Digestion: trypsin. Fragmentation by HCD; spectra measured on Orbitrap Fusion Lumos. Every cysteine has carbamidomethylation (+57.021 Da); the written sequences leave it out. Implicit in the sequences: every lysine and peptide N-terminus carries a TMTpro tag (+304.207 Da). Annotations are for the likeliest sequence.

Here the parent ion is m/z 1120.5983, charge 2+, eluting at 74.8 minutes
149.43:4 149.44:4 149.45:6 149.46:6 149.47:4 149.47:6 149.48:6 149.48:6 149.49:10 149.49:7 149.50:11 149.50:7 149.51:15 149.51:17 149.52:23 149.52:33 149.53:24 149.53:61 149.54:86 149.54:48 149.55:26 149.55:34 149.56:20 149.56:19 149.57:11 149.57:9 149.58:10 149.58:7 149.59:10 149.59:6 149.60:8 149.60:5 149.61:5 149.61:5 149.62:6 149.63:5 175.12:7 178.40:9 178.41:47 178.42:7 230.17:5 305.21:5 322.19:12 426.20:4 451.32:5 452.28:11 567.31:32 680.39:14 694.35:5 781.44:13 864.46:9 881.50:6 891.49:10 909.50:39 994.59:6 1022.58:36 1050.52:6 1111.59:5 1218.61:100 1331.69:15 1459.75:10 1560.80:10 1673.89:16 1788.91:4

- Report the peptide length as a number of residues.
  Length: 18 residues.

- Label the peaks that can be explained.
  175.12 → y1
305.21 → cleaved tag
322.19 → y2
426.20 → PAGEA internal
452.28 → b1
567.31 → b2
680.39 → b3
694.35 → y6
781.44 → b4
864.46 → y8
881.50 → a5
891.49 → b5-H2O
909.50 → b5
994.59 → a6
1022.58 → b6
1050.52 → y10
1111.59 → prec-H2O++
1218.61 → y12
1331.69 → y13
1459.75 → y14
1560.80 → y15
1673.89 → y16
1788.91 → y17

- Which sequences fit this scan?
  FDLTQIPAGEAVTAAEFR, 99%

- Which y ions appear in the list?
  y1, y2, y6, y8, y10, y12, y13, y14, y15, y16 and y17.

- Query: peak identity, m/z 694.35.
  You are looking at y6 at m/z 694.35, which corresponds to the last 6 residues (TAAEFR), charge 1+.

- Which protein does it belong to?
  Bone morphogenetic protein 8A (BMP8A, Q7Z5Y6), residues 130 to 147; number of other genes with the same peptide: 1.